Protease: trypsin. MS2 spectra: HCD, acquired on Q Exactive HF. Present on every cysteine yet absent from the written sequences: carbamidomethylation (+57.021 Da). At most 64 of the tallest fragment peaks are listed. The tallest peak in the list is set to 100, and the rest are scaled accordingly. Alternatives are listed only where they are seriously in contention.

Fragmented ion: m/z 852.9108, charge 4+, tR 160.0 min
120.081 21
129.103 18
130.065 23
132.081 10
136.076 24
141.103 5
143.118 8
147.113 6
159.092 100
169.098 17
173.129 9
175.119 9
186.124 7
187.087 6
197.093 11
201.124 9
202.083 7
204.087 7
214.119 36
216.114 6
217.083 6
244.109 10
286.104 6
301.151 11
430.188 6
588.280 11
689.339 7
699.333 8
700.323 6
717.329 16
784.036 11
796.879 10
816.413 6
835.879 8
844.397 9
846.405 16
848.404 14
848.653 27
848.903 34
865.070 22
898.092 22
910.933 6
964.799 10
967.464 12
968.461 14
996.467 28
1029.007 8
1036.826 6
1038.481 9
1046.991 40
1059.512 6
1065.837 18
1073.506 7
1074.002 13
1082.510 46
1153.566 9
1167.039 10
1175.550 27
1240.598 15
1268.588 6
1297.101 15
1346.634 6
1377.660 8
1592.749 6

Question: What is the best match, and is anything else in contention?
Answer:
* VNSSESIVGWWATGNEVTNHSSVIHEYYSR (prob. 0.99)

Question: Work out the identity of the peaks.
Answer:
159.092  W immonium
1082.510  y19^2
1046.991  y18^2
214.119  b2
848.903  parent-NH3^4 M+1
996.467  y17^2
1175.550  y20^2
848.653  parent-NH3^4
136.076  Y immonium
898.092  b25^3
865.070  y22^3
1065.837  y28^3
846.405  y14^2
1297.101  y22^2
1240.598  y10
848.404  parent-H2O^4
968.461  y7 M+1
1074.002  y19-NH3^2
967.464  y7
588.280  y4
197.093  b2-NH3
784.036  y20^3
301.151  b3
964.799  y25^3
796.879  y13^2
244.109  int GW
1167.039  y20-NH3^2
175.119  y1
201.124  int SI
1153.566  y9
1038.481  y18-NH3^2
173.129  int SI-CO
699.333  b7-H2O
1377.660  y11
202.083  int NS
186.124  a2
1073.506  y19-H2O^2
689.339  y11^2
816.413  b8
1346.634  b25^2
1592.749  y13
1036.826  y27^3
216.114  int GW-CO
910.933  y15^2
217.083  int SE
1268.588  y21^2
1059.512  b10
700.323  b7-NH3
430.188  int GWW